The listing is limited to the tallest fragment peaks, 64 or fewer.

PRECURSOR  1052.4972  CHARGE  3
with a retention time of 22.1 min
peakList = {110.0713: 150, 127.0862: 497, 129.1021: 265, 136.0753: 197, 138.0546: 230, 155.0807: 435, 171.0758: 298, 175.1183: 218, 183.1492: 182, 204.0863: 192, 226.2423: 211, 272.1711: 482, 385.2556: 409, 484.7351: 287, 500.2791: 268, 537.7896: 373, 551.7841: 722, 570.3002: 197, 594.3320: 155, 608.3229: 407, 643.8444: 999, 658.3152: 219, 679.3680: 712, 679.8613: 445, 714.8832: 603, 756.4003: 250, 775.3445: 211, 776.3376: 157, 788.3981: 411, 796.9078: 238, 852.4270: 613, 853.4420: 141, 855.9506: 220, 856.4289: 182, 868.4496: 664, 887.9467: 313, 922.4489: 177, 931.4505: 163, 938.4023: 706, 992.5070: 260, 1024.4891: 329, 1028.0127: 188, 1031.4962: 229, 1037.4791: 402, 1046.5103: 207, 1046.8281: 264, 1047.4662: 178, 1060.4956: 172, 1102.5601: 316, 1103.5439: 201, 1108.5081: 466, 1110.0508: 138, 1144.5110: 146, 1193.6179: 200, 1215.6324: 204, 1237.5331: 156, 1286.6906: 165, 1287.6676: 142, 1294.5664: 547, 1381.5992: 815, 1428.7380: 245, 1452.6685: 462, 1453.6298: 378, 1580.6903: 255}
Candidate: EDTVGRPLPHLAAAM[Oxidation]QASGEAVYC[Carbamidomethyl]DDIPR
Estimated probability: 99%
Residues the ladder does not order: E1-R6, P7-L8, P9-H10, C24-D25
Fragment assignments: y1+ at 175.1183, y2+ at 272.1711, y3+ at 385.2556, y4+ at 500.2791, y6+ at 775.3445, y7+ at 938.4023, y8+ at 1037.4791, y9+ at 1108.5081, y10+ at 1237.5331, y11+ at 1294.5664, y12+ at 1381.5992, y14+ at 1580.6903, y21++ at 1144.5110, b6+ at 658.3152, b8+ at 868.4496, b10+ at 1102.5601, b10++ at 551.7841, b11+ at 1215.6324, b11++ at 608.3229, b12+ at 1286.6906, b12++ at 643.8444, b13++ at 679.3680, b14+ at 1428.7380, b14++ at 714.8832, b15++ at 788.3981, b16++ at 852.4270, b17++ at 887.9467, b18++ at 931.4505, b20++ at 1024.4891, b18-H2O++ at 922.4489, p-H2O+++ at 1046.5103, p-NH3+++ at 1046.8281, imm. H at 110.0713, imm. Y at 136.0753

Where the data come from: Proteolytic enzyme: trypsin. Analysis was carried out on Orbitrap Exploris 480.